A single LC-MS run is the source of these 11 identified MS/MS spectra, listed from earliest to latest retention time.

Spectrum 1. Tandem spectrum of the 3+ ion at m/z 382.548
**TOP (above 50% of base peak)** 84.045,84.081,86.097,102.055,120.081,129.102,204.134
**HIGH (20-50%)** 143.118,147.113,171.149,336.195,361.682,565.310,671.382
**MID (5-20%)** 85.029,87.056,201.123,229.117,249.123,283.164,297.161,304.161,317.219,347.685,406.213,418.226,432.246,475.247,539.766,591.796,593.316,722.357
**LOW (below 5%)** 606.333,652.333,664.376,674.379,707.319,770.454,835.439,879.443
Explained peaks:
- y1, 147.113
- y4, 418.226
- y5, 475.247
- b5, 671.382
- b5++, 336.195
- y1-H2O, 129.102
- K-NH3 immonium, 84.081
- L/I immonium, 86.097
Possible identities:
  KWIKDGPSSK (0.90)
Elemental formula: C52H84N14O15
Order taken from the database: K1-D5, P7-S9

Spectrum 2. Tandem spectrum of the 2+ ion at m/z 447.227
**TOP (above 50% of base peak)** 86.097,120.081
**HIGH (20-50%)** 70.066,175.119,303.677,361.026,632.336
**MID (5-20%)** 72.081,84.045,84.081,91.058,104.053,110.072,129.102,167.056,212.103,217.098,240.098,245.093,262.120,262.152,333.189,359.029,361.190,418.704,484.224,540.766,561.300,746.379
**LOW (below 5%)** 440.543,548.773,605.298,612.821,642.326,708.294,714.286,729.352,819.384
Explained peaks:
- y1, 175.119
- y2, 262.152
- y3, 333.189
- y5, 561.300
- y6, 632.336
- y7, 746.379
- b2, 262.120
- y7-NH3, 729.352
- b2-NH3, 245.093
- L/I immonium, 86.097
- F immonium, 120.081
Possible identities:
  FNADLASR (0.99)
Elemental formula: C38H60N12O13
Order taken from the database: D4-L5

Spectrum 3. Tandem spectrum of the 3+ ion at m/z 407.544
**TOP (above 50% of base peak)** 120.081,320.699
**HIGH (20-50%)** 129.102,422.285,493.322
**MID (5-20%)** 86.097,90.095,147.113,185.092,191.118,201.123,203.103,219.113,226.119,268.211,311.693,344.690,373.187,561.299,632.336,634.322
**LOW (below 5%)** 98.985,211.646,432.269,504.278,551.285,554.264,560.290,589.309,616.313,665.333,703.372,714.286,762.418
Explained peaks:
- y1, 147.113
- y6, 634.322
- y7, 762.418
- y10++, 560.290
- y1-H2O, 129.102
- y6-H2O, 616.313
- y10-H2O++, 551.285
- a2, 203.103
- L/I immonium, 86.097
Possible identities:
  TEDLKGIDCVK (0.90)
Elemental formula: C51H89N13O19S
Order taken from the database: E2-L4, G6-V10

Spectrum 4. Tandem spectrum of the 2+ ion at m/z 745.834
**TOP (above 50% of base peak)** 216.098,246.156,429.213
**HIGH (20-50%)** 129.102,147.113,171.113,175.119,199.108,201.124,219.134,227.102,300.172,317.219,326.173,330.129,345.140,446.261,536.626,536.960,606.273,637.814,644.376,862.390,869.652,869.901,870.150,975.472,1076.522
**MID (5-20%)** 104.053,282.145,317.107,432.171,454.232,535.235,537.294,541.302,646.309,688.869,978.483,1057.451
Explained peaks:
- y2, 219.134
- y6, 535.235
- y7, 606.273
- b2, 216.098
- b3, 345.140
- b4, 432.171
- y2-H2O, 201.124
Possible identities:
  SQESPEVQAGSGDSL (0.90)
Elemental formula: C59H95N17O28
Order taken from the database: S1-Q2, P5-Q8, G10-D13, S14-L15

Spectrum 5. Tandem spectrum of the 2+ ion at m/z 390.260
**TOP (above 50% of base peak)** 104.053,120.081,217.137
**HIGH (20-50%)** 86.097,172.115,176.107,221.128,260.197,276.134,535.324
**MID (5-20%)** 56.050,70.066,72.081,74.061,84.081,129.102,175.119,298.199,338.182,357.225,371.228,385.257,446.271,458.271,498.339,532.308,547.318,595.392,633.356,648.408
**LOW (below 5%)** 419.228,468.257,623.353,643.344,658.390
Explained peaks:
- y1, 175.119
- y3, 385.257
- y4, 498.339
- y5, 595.392
- y5++, 298.199
- P immonium, 70.066
- L/I immonium, 86.097
Possible identities:
  AIPLLPR (0.85)
Elemental formula: C37H66N10O8
Order taken from the database: A1-I2, L5-P6

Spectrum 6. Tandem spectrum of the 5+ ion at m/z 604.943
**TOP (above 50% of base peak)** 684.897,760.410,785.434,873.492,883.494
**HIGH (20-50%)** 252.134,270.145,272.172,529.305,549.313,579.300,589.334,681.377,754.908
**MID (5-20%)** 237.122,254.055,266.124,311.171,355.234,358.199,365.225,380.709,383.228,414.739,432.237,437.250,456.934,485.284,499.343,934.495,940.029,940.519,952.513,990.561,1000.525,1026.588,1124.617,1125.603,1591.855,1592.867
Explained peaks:
- y8++, 529.305
- y11++, 684.897
- y11+++, 456.934
- y13++, 785.434
- y15++, 883.494
- y15+++, 589.334
- y16++, 940.029
- y17++, 990.561
- b5, 549.313
- b7, 760.410
- b7++, 380.709
- b8, 873.492
- b8++, 437.250
- b11-H2O, 1124.617
- b11-NH3, 1125.603
- int. PAT-H2O, 252.134
- int. PAT, 270.145
- int. PVN, 311.171
- int. LPAT, 383.228
Possible identities:
  LAIHNPNLPATLPVNSPTLPPVRYNRR (0.90)
Elemental formula: C136H222N42O36
Order taken from the database: L1-N5, P6-N7, P9-A10, P13-V14, N15-S16, P17-L19, P20-R27

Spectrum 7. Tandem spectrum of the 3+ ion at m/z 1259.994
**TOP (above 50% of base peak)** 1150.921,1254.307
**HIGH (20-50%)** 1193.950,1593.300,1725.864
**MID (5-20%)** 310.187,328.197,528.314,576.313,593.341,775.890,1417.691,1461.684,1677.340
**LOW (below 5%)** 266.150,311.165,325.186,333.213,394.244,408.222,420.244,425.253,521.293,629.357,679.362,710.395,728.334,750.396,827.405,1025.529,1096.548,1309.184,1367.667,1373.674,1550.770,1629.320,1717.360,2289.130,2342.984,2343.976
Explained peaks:
- y3, 333.213
- y4, 420.244
- y5, 521.293
- y7, 679.362
- y8, 750.396
- y16, 1550.770
- y16++, 775.890
- y21++, 1025.529
- y23++, 1096.548
- y24, 2289.130
- y28++, 1309.184
- y29++, 1373.674
- y34++, 1593.300
- y36++, 1677.340
- y37++, 1725.864
- y37+++, 1150.921
- b3, 328.197
- b4, 425.253
- b6, 593.341
- b35++, 1629.320
- y37-NH3++, 1717.360
- b3-H2O, 310.187
- b3-NH3, 311.165
- b4-NH3, 408.222
- b6-NH3, 576.313
- precursor-NH3+++, 1254.307
- int. PPA, 266.150
- int. AKPP, 394.244
Possible identities:
  QAKPPAPAAISESVAAPAALLSADRGLNSGSEASATSSVK (0.90)
Elemental formula: C160H269N47O58
Order taken from the database: Q1-K3, P5-A6, P7-S11, S13-A16, L20-D24, R25-E32, S34-A35, S38-K40

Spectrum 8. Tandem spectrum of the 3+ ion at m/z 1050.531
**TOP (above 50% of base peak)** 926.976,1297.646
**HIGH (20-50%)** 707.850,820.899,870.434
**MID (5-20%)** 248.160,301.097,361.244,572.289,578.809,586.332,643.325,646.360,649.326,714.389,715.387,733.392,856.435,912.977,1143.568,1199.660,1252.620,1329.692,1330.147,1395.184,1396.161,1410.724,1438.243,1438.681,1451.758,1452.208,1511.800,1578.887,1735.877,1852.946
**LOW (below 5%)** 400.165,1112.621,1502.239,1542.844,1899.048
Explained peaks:
- y2, 248.160
- y3, 361.244
- y6, 646.360
- y7, 733.392
- y11, 1143.568
- y11++, 572.289
- y13, 1297.646
- y13++, 649.326
- y14, 1410.724
- y17, 1735.877
- b9++, 578.809
- b10++, 643.325
- b11++, 707.850
- b13++, 820.899
- b14++, 870.434
- b15, 1852.946
- b15++, 926.976
- b22++, 1252.620
- b25++, 1395.184
- b27++, 1502.239
- y7-H2O, 715.387
Possible identities:
  RIPRFEEVEEEPEVIPGPPSESPGMLTK (0.90)
Elemental formula: C139H221N35O46S
Order taken from the database: R1-E9, P12-E13, P16-G17, P18-E21, P23-M25

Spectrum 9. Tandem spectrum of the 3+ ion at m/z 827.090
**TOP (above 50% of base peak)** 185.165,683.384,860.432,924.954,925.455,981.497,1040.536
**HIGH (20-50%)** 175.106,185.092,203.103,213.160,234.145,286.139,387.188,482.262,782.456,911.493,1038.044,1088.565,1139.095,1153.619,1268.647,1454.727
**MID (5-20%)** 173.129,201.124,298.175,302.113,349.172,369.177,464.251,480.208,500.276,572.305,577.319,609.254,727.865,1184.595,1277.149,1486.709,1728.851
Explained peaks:
- y2, 234.145
- y3, 349.172
- y4, 480.208
- y5, 609.254
- y16++, 860.432
- y17++, 924.954
- y18++, 981.497
- y19++, 1038.044
- y20++, 1088.565
- y21++, 1139.095
- b2, 203.103
- b2-H2O, 185.092
- b3-H2O, 286.139
- b4-H2O, 387.188
- b5-H2O, 500.276
- a2, 175.106
- int. IS-CO, 173.129
- int. IS, 201.124
- y17++ 13C, 925.455
Possible identities:
  TTTTLIEPIRLGGISSTEEMDSK (0.90)
Elemental formula: C104H179N27O40S
Order taken from the database: P8-E18, S22-K23

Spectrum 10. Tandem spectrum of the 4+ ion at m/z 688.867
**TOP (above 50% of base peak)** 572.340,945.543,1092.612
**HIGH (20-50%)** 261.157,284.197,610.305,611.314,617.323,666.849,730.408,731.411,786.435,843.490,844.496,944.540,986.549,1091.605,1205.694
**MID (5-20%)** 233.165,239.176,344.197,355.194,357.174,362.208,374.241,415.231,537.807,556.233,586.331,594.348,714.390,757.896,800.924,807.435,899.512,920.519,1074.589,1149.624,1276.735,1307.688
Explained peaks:
- y5, 572.340
- y7, 786.435
- y8, 899.512
- y9, 986.549
- y10, 1149.624
- y12, 1307.688
- b5, 556.233
- b11++, 610.305
- b12++, 666.849
- b13-H2O++, 714.390
- b14-H2O++, 757.896
Possible identities:
  (pyro)-QNSKDIHTLAQLISAYSLVDPEKAK (0.90)
Elemental formula: C122H198N32O40
Order taken from the database: Q1-D5, I6-Q11, S14-A15, V19-D20, P21-K25
Likely also present: VAIFTLINEINK [z=2] - y2 261.157, b3 284.197, y3 374.241, y5 617.323, y6 730.408, y7 843.490, y8 944.540, y9 1091.605

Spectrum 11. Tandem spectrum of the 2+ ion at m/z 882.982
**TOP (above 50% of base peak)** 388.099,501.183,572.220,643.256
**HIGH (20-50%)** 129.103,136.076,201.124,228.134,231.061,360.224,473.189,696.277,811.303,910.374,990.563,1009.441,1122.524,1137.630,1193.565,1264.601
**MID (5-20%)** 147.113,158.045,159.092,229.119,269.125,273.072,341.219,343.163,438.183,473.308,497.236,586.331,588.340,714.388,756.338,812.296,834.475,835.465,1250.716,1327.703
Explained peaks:
- y1, 147.113
- y4, 360.224
- y5, 473.308
- y6, 588.340
- y8, 834.475
- y10, 990.563
- y11, 1137.630
- y12, 1250.716
- b2, 229.119
- b3, 343.163
- y1-H2O, 129.103
- b5-H2O, 497.236
- a2, 201.124
Possible identities:
  VENATLFGVFVDIGVGK (0.99)
Elemental formula: C82H129N19O24
Order taken from the database: V1-E2, A4-T5, G8-V9, F10-V11, G14-G16

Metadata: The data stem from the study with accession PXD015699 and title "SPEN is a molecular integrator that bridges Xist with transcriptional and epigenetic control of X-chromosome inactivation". Biological source: Mus musculus. Experimental condition: material: nuclear extract; extract: GFP-trap immunoprecipitate. Proteins were proteolysed with trypsin. For these measurements the instrument was Q Exactive HF-X and fragmentation was done by HCD.